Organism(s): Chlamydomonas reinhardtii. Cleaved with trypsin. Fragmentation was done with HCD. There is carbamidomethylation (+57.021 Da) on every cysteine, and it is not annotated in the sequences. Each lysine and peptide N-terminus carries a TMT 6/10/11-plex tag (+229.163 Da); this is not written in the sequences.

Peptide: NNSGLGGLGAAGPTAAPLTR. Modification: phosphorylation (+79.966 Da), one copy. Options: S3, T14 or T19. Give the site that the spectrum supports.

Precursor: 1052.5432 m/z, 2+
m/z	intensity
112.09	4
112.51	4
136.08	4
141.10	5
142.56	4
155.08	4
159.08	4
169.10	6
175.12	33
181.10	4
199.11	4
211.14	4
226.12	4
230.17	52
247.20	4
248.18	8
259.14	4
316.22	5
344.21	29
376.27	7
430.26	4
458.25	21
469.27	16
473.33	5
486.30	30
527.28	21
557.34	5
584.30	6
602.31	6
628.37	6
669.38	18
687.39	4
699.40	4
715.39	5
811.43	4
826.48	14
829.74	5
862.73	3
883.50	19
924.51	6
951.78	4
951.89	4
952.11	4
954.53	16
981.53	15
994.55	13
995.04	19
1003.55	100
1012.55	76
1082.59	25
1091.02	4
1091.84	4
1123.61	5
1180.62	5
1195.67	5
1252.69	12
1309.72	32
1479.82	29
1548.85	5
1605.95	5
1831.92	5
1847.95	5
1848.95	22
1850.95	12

Supporting ion data: y12+ at 1082.59, y15+ at 1309.72 and y17+ at 1479.82. Fit: S3, not T14. Placement on S3 fits y4+ at 486.30, y15+ at 1309.72 and y17+ at 1479.82; placement on T19 does not. The location is S3: NNS[Phospho]GLGGLGAAGPTAAPLTR.

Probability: 99%
Peak assignments:
mz,ion
175.12,y1+
486.30,y4+
557.34,y5+
628.37,y6+
826.48,y8+
883.50,y9+
954.53,y10+
1082.59,y12+
1195.67,y13+
1252.69,y14+
1309.72,y15+
1479.82,y17+
344.21,b1+
458.25,b2+
259.14,y2-NH3+
469.27,y4-NH3+
1548.85,y18-H3PO4+
527.28,b3-H3PO4+
584.30,b4-H3PO4+
811.43,b7-H3PO4+
924.51,b8-H3PO4+
981.53,b9-H3PO4+
1123.61,b11-H3PO4+
1180.62,b12-H3PO4+
316.22,a1+
430.26,a2+
1003.55,p-H3PO4++
141.10,internal AP-CO
155.08,internal GP
169.10,internal AP
181.10,internal PT-H2O
199.11,internal PT
211.14,internal PL
226.12,internal AGP
112.09,Imm-R-NH3
230.17,tag ion